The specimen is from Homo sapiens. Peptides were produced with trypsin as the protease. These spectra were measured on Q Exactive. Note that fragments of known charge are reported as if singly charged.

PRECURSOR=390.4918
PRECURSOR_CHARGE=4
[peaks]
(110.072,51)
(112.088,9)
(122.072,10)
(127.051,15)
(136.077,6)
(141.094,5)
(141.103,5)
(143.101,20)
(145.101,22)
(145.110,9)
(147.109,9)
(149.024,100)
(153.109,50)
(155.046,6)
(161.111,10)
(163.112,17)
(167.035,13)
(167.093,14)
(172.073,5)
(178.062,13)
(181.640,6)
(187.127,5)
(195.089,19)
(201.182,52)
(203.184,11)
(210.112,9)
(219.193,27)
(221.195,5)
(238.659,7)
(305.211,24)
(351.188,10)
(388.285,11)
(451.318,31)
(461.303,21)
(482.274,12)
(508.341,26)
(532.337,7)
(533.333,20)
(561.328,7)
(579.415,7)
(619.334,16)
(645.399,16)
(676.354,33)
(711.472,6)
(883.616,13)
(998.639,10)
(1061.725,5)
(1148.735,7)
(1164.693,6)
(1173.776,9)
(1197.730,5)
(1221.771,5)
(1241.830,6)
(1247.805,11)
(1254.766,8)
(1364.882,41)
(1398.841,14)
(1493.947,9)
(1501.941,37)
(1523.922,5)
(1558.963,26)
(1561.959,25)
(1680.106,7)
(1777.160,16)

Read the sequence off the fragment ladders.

The precursor ion at m/z 390.4918 carries charge 4+, so its neutral mass is 1557.938 Da.

The y-ion series, read from the C-terminus, with a start of 19.018 (water plus a proton):
y1 451.318: +432.300 = K(+304.21)
y2 883.616: +432.298 = K(+304.21)
y3 998.639: +115.023 = D
y? 1364.882: +366.243 = residues not identified by this step
y? 1501.941: +137.059 = H
Going from the last y ion to the whole peptide (MH+): 57.00 = G

b series, N-terminal residue first, counted from a proton (1.007):
b2 195.089: +194.082 = a gap that could be G + H
b3 351.188: +156.099 = R
b5 561.328: +210.140 = a gap that could be L/I + P
b6 676.354: +115.026 = D
Subtract the last b ion from the whole peptide (MH+, less water): 864.58 = perhaps K(+304.21) + K(+304.21)

Together the steps give GHR<gap 210.140>DK(+304.21)K(+304.21), with each open stretch written as its mass.

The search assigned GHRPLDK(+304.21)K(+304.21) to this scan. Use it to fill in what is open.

PL accounts for the 210.140 gap (calc. 210.137).
Peptide mass: 1557.956 Da (calculated).

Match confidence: 98%
Assignments: 110.072 (imm. H) | 112.088 (imm. R-NH3) | 167.093 (a2) | 195.089 (b2) | 305.211 (cleaved tag) | 351.188 (b3) | 451.318 (y1) | 482.274 (int. RPLD) | 533.333 (a5) | 561.328 (b5) | 676.354 (b6) | 883.616 (y2) | 998.639 (y3) | 1364.882 (y6) | 1501.941 (y7) | 1558.963 (prec)